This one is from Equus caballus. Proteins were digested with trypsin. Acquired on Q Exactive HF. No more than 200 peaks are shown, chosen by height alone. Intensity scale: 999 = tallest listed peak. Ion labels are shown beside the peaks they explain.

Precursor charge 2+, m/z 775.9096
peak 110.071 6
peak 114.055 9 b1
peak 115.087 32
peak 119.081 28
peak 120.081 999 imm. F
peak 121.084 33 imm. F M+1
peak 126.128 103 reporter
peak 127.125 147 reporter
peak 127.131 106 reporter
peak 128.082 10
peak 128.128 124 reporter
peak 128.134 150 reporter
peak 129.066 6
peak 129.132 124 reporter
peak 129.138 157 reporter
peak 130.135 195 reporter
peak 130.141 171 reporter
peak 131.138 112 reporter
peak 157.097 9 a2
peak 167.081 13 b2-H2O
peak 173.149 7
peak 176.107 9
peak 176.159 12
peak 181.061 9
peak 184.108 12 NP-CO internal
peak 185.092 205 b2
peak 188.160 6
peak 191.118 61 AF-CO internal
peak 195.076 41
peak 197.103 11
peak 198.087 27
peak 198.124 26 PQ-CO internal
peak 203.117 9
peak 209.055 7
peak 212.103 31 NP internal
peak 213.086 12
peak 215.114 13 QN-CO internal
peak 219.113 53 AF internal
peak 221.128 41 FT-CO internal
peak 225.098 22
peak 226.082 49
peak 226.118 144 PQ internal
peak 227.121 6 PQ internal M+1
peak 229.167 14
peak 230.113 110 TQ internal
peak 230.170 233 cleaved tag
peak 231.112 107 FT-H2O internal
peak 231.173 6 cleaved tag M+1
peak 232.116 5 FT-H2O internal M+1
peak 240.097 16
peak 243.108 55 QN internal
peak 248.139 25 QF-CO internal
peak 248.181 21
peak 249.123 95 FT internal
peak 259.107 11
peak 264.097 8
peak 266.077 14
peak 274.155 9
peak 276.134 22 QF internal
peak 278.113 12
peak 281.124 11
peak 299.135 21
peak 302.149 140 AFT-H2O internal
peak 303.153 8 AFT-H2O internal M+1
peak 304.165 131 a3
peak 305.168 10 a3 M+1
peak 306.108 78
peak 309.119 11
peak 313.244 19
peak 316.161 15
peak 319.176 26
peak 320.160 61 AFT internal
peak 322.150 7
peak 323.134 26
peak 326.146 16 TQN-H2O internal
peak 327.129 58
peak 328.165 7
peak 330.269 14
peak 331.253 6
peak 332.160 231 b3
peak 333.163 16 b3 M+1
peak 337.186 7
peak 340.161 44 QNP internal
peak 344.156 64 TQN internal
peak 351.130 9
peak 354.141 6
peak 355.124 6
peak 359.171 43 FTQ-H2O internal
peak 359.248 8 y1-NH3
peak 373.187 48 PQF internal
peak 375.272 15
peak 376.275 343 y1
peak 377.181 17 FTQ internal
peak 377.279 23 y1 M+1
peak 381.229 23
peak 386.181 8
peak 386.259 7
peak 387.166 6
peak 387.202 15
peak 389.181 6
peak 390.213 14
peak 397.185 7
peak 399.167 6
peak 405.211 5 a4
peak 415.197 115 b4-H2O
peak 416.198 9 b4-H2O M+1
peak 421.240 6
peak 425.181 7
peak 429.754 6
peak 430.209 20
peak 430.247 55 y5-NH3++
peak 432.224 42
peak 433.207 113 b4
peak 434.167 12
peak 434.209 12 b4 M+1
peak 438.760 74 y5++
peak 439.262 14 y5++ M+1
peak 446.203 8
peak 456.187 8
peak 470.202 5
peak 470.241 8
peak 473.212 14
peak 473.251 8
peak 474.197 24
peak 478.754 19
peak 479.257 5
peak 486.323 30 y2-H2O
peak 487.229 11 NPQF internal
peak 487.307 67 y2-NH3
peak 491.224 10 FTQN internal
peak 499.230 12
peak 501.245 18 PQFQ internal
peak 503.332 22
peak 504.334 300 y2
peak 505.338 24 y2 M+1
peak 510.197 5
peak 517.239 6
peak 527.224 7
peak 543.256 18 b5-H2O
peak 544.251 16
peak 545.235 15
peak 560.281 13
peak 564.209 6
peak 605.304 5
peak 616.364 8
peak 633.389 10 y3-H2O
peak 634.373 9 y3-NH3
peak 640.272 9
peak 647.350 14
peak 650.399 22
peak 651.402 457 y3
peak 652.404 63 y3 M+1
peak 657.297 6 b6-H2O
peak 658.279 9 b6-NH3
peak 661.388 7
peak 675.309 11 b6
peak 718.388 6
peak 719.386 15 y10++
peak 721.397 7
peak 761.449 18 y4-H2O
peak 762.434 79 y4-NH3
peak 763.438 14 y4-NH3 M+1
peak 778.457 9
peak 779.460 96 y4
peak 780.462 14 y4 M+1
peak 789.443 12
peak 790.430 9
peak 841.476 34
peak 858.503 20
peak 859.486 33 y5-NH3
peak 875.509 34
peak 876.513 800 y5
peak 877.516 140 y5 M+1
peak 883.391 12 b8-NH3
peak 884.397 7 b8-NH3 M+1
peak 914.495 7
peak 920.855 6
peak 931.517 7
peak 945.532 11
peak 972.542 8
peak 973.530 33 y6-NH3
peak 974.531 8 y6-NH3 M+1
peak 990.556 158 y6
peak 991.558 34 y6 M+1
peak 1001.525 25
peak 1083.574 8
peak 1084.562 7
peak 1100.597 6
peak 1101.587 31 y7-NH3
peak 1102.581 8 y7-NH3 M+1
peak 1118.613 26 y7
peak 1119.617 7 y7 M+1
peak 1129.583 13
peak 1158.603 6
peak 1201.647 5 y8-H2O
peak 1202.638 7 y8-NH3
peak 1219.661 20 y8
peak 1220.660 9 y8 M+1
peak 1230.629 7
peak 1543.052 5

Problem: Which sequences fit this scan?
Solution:
1. [Acetyl]-AAFTQNPQFQK[TMT6plex], probability 99%

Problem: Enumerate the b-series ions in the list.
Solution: b1, b2, b3, b4 and b6.

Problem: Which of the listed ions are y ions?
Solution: y1, y2, y3, y4, y5, y6, y7, y8 and y10.

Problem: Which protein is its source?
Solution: Glucose-6-phosphate isomerase (GPI, A0A9L0SXU9), residues 90 to 100.